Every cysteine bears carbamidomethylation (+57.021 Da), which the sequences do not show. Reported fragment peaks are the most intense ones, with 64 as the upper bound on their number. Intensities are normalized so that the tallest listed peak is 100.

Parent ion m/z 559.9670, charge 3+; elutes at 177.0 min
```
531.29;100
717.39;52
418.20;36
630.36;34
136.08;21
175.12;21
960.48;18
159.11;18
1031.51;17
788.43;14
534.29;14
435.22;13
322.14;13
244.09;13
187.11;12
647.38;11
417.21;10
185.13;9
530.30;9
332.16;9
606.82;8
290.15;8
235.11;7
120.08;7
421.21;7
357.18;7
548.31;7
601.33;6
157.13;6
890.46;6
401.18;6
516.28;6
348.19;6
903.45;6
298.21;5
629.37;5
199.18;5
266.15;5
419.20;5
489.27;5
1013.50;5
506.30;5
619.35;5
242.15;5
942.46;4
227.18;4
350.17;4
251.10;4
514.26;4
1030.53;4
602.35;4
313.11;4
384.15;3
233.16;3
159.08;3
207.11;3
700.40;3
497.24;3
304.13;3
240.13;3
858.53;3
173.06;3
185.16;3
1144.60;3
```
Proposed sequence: VSYALLAGDASVLQDR
P(correct): 99%
Error: +3.5 ppm | Share of listed intensity explained: 85% | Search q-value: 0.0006 | Observed mass: 1676.879 Da | Peptide ends: one end was not made by the enzyme | Order taken from the database: V1-S2
Peak annotations: 136.08 [imm(Y)], 157.13 [AL-28 internal], 159.08 [AS internal], 159.11 [a2], 173.06 [GD internal], 175.12 [y1], 185.13 [AL internal], 187.11 [b2], 199.18 [LL-28 internal], 207.11 [YA-28 internal], 227.18 [LL internal], 235.11 [YA internal], 242.15 [LQ internal], 244.09 [QD internal], 251.10 [SY internal], 266.15 [y4(2+)], 290.15 [y2], 298.21 [ALL internal], 304.13 [SYA-18 internal], 322.14 [SYA internal], 332.16 [b3-18], 348.19 [YAL internal], 350.17 [b3], 357.18 [LQD internal], 401.18 [y3-17], 418.20 [y3], 421.21 [b4], 435.22 [SYAL internal], 514.26 [y4-17], 516.28 [b5-18], 531.29 [y4], 534.29 [b5], 629.37 [b6-18], 630.36 [y5], 647.38 [b6], 700.40 [b7-18], 717.39 [y6], 788.43 [y7], 890.46 [b9], 903.45 [y8], 942.46 [y9-18], 960.48 [y9], 1013.50 [y10-18], 1031.51 [y10], 1144.60 [y11]

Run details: The sample: organism: Synechococcus; treatment: cyanophage infection. Protease used: trypsin. The fragmentation method was HCD, and the measurements were made on Q Exactive.